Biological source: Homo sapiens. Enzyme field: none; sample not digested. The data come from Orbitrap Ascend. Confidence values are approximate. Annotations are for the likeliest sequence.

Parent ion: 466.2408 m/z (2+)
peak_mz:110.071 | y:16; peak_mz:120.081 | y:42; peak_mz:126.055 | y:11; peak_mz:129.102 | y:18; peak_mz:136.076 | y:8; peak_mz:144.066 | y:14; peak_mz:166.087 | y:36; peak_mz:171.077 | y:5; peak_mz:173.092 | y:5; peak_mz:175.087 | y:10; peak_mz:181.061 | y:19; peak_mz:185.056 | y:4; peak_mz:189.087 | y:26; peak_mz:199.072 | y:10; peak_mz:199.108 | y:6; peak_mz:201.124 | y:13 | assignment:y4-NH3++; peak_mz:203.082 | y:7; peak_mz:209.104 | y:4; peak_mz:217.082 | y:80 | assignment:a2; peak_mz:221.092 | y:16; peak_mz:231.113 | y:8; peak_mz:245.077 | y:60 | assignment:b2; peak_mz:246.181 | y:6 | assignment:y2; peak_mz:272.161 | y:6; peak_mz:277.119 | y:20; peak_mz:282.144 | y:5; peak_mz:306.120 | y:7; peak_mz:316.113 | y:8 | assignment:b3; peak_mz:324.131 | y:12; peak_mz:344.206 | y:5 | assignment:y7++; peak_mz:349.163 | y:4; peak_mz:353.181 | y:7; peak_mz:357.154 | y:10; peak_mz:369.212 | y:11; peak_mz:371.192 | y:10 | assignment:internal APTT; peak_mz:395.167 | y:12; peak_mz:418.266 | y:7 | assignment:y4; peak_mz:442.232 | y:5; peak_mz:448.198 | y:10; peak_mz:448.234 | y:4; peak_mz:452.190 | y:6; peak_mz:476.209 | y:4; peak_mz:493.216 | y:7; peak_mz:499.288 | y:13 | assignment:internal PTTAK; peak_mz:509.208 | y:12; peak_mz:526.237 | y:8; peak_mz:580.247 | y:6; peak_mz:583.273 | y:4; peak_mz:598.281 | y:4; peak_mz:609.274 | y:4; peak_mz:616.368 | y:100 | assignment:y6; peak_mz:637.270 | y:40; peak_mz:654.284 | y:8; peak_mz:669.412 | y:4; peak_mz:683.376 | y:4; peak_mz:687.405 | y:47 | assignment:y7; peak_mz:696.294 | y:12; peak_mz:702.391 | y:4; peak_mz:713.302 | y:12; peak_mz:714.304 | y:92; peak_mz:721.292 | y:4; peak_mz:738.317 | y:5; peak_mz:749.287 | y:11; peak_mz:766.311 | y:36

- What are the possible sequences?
  DEAPTTAKV
Match confidence: very strong, 98%

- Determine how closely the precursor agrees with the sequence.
  The mass error is +1.3 ppm, as the calculated m/z is 466.2402.

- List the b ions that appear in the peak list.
  b2 and b3.

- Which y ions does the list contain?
  y2, y4, y6 and y7.